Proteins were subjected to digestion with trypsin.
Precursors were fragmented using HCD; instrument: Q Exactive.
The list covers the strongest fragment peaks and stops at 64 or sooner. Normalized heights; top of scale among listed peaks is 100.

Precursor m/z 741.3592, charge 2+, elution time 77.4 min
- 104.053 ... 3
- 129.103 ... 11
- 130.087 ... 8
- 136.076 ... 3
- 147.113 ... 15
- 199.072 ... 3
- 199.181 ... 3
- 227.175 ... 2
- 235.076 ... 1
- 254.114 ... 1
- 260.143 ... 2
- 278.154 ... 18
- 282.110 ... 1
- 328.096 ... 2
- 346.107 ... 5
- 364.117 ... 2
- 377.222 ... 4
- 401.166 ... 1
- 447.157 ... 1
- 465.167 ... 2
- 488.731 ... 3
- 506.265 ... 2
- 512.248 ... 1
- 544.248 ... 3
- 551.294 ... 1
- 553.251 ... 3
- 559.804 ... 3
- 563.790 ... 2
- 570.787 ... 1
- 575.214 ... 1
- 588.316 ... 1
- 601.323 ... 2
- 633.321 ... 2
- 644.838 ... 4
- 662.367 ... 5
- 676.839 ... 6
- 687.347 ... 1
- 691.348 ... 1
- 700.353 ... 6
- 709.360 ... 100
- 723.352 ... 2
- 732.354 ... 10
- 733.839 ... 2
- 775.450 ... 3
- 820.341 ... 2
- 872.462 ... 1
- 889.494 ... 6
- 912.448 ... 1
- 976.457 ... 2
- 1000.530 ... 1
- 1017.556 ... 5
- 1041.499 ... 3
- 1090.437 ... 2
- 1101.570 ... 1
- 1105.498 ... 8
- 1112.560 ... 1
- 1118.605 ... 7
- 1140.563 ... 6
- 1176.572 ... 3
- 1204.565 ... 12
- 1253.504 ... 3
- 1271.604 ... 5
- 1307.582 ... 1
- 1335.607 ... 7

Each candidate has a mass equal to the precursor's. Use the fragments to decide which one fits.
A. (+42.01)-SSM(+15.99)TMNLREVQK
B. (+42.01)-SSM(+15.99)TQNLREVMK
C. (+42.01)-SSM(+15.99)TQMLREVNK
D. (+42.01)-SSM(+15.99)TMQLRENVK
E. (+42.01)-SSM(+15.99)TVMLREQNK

Best fit: B

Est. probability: 0.99
What each peak is:
imm. M	104.05
y1-H2O	129.10
y1-NH3	130.09
y1	147.11
b2-H2O	199.07
int(SM(+15.99))	235.08
y2-H2O	260.14
y2	278.15
b3-H2O	346.11
b3	364.12
y3	377.22
b4-CH4SO	401.17
b4-H2O	447.16
b4	465.17
b8²⁺	488.73
y4	506.27
b9-H2O²⁺	544.25
y9-NH3²⁺	551.29
b9²⁺	553.25
y9²⁺	559.80
b5-H2O	575.21
y10-CH4SO²⁺	601.32
y10²⁺	633.32
y11-CH4SO²⁺	644.84
y5	662.37
y11²⁺	676.84
precursor-CH4SO²⁺	709.36
precursor-H2O²⁺	732.35
y6	775.45
y7-NH3	872.46
y7	889.49
b8	976.46
y8-NH3	1000.53
y8	1017.56
b9-CH4SO	1041.50
y9-NH3	1101.57
b9	1105.50
y9	1118.61
b10-CH4SO	1140.56
a10	1176.57
b10	1204.57
b11-CH4SO	1271.60
b11	1335.61